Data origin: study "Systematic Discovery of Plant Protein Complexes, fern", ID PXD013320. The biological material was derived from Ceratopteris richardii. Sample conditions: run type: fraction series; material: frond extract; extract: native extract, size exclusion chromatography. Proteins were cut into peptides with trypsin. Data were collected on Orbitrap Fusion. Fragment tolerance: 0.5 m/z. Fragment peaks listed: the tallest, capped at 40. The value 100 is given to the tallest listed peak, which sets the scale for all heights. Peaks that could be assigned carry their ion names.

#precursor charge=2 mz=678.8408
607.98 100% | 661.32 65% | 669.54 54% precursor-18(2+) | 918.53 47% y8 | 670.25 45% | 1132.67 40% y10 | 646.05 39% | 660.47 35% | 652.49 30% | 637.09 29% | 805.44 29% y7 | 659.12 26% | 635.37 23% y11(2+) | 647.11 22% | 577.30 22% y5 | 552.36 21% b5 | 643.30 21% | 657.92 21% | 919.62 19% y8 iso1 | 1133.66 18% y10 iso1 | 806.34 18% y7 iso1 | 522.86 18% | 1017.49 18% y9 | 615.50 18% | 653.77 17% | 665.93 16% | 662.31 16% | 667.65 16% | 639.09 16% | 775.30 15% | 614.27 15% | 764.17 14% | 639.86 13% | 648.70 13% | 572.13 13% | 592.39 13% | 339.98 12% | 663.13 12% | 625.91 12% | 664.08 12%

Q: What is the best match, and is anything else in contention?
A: SHDVLEVSEVSR
Probability correct: 99%

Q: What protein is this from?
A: CBM20 domain-containing protein (KP509_04G019300, A0A8T2UUW0), residues 169 to 180.

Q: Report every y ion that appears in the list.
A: y5, y7, y8, y9, y10 and y11.

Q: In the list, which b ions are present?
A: b5.